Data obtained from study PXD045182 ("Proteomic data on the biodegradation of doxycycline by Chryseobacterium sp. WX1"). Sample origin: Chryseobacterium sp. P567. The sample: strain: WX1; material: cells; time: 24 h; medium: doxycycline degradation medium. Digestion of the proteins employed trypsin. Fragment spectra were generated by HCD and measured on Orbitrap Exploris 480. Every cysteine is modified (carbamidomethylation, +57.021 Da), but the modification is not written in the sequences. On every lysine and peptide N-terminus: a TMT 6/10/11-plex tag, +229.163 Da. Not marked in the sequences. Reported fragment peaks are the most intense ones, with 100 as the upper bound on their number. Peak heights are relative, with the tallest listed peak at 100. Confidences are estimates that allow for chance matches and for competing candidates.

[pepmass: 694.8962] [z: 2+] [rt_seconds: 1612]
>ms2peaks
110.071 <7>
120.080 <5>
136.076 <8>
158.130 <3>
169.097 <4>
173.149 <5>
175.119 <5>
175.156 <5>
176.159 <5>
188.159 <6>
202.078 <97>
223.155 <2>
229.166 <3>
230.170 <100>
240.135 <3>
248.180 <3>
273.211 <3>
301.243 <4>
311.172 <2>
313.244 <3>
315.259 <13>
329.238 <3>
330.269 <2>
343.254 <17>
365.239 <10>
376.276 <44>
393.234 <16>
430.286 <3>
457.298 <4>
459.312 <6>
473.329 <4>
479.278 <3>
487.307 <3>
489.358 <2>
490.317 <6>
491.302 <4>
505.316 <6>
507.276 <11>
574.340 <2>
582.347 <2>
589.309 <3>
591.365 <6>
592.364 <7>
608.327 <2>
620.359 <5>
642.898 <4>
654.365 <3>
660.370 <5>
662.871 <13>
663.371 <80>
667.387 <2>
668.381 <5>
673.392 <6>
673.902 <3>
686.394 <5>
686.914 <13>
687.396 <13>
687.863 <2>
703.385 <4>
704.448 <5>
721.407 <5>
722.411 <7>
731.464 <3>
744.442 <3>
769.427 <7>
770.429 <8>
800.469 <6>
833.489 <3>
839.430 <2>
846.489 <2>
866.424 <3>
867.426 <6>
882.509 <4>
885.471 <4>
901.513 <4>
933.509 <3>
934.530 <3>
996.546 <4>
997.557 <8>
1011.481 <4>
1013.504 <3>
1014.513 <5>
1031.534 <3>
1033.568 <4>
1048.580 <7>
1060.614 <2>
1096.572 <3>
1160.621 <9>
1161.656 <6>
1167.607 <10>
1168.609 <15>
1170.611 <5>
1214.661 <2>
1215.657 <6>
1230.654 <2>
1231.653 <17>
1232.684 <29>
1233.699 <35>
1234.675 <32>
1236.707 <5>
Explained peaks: 230.170 cleaved tag; 376.276 y1; 393.234 b1; 507.276 b2; 365.239 a1; 136.076 Y immonium; 769.427 y4; 592.364 a3; 505.316 y2; 620.359 b3; 668.381 y3; 721.407 b4; 996.546 y6; 882.509 y5; 487.307 y2-H2O; 1013.504 b6; 479.278 a2
Possible peptides:
* YNLTYEK 0.65
* YNITYEK 0.35